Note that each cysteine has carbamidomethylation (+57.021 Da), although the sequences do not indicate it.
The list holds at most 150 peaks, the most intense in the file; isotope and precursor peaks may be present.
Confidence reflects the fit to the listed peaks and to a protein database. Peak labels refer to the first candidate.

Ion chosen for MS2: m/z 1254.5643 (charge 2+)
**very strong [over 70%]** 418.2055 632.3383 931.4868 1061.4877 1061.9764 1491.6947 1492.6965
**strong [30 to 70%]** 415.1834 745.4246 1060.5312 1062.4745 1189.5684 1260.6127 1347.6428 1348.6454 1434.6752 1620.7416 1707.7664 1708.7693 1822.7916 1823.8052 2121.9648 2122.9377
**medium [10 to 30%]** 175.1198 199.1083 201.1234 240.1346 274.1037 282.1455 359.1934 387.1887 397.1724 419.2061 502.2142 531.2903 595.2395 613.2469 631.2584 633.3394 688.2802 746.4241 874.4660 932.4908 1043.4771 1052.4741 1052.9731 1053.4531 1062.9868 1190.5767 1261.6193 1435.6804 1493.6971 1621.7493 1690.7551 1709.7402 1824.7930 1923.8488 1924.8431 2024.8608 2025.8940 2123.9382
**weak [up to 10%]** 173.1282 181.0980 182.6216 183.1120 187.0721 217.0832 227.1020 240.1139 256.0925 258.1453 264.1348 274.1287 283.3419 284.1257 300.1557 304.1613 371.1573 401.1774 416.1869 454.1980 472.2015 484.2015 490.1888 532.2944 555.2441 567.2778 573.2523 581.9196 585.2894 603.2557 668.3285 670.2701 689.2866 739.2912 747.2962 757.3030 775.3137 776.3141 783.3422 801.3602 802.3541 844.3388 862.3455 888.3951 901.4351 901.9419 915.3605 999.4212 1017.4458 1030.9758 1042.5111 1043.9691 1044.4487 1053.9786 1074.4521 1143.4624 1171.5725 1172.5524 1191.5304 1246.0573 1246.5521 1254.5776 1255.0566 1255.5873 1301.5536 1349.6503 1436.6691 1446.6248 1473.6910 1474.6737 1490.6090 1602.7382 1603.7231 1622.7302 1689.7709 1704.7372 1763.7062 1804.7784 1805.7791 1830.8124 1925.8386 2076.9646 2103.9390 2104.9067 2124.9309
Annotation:
175.1198: y1 +R
304.1613: y2 +E
418.2055: y3 +N
531.2903: y4 +I
632.3383: y5 +T
745.4246: y6 +I
874.4660: y7 +E
931.4868: y8 +G
1060.5312: y9 +E
1189.5684: y10 +E
1260.6127: y11 +A
1347.6428: y12 +S
1434.6752: y13 +S
1491.6947: y14 +G
1620.7416: y15 +E
1707.7664: y16 +S
1822.7916: y17 +D
1923.8488: y18 +T
2121.9648: y20 +PT
1061.4877: y20++
201.1234: b2 +IS
258.1453: b3 +G
387.1887: b4 +E
585.2894: b6 +PT
801.3602: b8 +TD
888.3951: b9 +S
1017.4458: b10 +E
1074.4521: b11 +G
1763.7062: b18
401.1774: y3-NH3
1042.5111: y9-H2O
1171.5725: y10-H2O
1172.5524: y10-NH3
1473.6910: y14-H2O
1474.6737: y14-NH3
1602.7382: y15-H2O
1603.7231: y15-NH3
1689.7709: y16-H2O
1690.7551: y16-NH3
1804.7784: y17-H2O
1805.7791: y17-NH3
2103.9390: y20-H2O
2104.9067: y20-NH3
1052.4741: y20-H2O++
183.1120: b2-H2O
240.1346: b3-H2O
567.2778: b6-H2O
668.3285: b7-H2O
999.4212: b10-H2O
1301.5536: b14-H2O
173.1282: a2
359.1934: a4
1246.0573: precursor-NH3++
181.0980: int(PT-H2O)
187.0721: int(GE)
199.1083: int(PT)
217.0832: int(TD)
227.1020: int(EP)
256.0925: int(SGE-H2O)
274.1037: int(SGE)
282.1455: int(PTT-H2O)
284.1257: int(GEP)
300.1557: int(PTT)
371.1573: int(SGEP)
415.1834: int(PTTD)
502.2142: int(PTTDS)
631.2584: int(PTTDSE)
416.1869: int(PTTD) isotope
419.2061: y3 isotope
532.2944: y4 isotope
633.3394: y5 isotope
746.4241: y6 isotope
932.4908: y8 isotope
1052.9731: y20-H2O++ isotope
1190.5767: y10 isotope
1246.5521: precursor-NH3++ isotope
1261.6193: y11 isotope
1348.6454: y12 isotope
1349.6503: y12 2nd isotope
1435.6804: y13 isotope
1492.6965: y14 isotope
1493.6971: y14 2nd isotope
1621.7493: y15 isotope
1708.7693: y16 isotope
1823.8052: y17 isotope
1824.7930: y17 2nd isotope
1924.8431: y18 isotope
1925.8386: y18 2nd isotope
Shortlist: {"ISGEPTTDSEGSSAEEGEITINER": "99%"}
Elemental formula: C100H162N28O47
Theoretical neutral mass: 2507.1147 Da
Precursor error: -0.3 ppm
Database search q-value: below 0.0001
Species: Gibberella zeae
Order not fixed by the main ion series: I1-S2, P5-T6

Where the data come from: This one is from Fusarium graminearum. Conditions of this sample: extract: stress granule-enriched fraction. Protease: trypsin. The data come from Q Exactive.